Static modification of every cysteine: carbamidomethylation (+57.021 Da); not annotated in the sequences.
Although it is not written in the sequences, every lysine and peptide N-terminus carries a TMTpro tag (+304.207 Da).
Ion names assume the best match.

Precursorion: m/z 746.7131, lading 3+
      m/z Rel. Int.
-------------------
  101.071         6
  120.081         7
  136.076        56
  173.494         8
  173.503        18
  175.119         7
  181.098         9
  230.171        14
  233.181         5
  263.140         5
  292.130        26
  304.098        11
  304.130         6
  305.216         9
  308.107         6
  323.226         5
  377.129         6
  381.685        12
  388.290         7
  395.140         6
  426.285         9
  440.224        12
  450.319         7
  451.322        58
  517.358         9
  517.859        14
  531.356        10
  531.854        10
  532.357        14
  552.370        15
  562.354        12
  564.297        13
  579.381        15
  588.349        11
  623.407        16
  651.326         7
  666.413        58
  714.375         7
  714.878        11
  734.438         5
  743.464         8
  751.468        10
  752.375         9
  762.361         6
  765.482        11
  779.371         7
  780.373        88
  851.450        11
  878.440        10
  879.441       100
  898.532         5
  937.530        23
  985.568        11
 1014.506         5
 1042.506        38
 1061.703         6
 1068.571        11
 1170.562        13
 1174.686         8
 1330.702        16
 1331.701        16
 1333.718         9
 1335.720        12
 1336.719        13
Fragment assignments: 451.322 is y1 +K, 579.381 is y2 +Q, 666.413 is y3 +S, 765.482 is y4 +V, 937.530 is y6 +GD, 1068.571 is y7 +M, 564.297 is b3 +SGD, 651.326 is b4 +S, 780.373 is b5 +E, 879.441 is b6 +V, 1042.506 is b7 +Y, 1170.562 is b8 +Q, 562.354 is y2-NH3, 762.361 is b5-H2O, 752.375 is a5, 851.450 is a6, 1014.506 is a7, 263.140 is int(VY), 292.130 is int(YQ), 304.098 is int(MGD), 101.071 is immonium Q, 136.076 is immonium Y, 305.216 is cleaved tag
Top candidate: SGDSEVYQMGDVSQK - 0.99
Modifications: only the fixed ones; Precursor error: +1.9 ppm; Explained intensity: 60%; Bond coverage: 11 of 14; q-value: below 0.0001; Protein match: Single-stranded DNA-binding protein, mitochondrial (Ssbp1, Q9CYR0); Location: 67-81; Protein's organism: Mus musculus; Precursor neutral mass: 2237.117 Da; Residues the ladder does not order: S1-D3, G10-D11

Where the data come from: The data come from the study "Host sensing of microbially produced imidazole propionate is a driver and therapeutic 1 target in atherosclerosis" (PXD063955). Taxon: Mus musculus. The peptides result from digestion with trypsin. Fragmentation: HCD; instrument: Orbitrap Fusion.